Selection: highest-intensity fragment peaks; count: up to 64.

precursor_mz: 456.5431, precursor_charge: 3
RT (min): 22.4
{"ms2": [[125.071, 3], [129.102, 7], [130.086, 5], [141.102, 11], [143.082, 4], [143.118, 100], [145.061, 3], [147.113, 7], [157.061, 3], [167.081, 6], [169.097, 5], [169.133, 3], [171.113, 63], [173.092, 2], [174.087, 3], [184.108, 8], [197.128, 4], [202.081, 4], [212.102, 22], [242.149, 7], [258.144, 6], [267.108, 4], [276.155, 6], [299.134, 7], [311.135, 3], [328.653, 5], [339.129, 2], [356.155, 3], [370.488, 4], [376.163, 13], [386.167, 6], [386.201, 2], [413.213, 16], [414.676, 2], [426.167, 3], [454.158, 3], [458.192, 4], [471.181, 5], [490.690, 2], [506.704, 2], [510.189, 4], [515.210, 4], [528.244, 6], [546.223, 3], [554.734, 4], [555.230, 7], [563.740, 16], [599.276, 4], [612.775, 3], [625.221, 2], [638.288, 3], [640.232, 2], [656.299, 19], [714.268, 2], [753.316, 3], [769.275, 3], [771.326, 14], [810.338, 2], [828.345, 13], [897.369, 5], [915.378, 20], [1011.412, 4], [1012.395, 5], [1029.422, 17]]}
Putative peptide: GLAPNSGN[Deamidated]GADHEK [99%]
Modified residues: deamidation on N8 | Molecular formula: C55H86N18O23 | Monoisotopic mass: 1366.6113 Da | Mass error: -2.8 ppm | Share of listed intensity explained: 88% | Source protein: CS domain-containing protein (AXG93_4697s1080, A0A176VQ92) | Order not shown by the fragments: G1-L2
Matched peaks:
147.113  y1
276.155  y2
413.213  y3
528.244  y4
599.276  y5
656.299  y6
328.653  y6^2
771.326  y7
386.167  y7^2
828.345  y8
414.676  y8^2
915.378  y9
458.192  y9^2
1029.422  y10
515.210  y10^2
563.740  y11^2
376.163  y11^3
171.113  b2
242.149  b3
129.102  y1-H2O
130.086  y1-NH3
258.144  y2-H2O
638.288  y6-H2O
753.316  y7-H2O
810.338  y8-H2O
897.369  y9-H2O
1011.412  y10-H2O
1012.395  y10-NH3
506.704  y10-NH3^2
554.734  y11-H2O^2
555.230  y11-NH3^2
143.118  a2
141.102  internal AP-CO
145.061  internal SG
169.097  internal AP
174.087  internal NS-CO
184.108  internal PN-CO
202.081  internal NS
212.102  internal PN
267.108  internal HE
299.134  internal PNS
356.155  internal PNSG
471.181  internal PNSGN[Deamidated]

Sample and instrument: Source organism: Marchantia polymorpha. Cleavage enzyme: trypsin. MS instrument: Orbitrap Exploris 480 | fragmentation: HCD.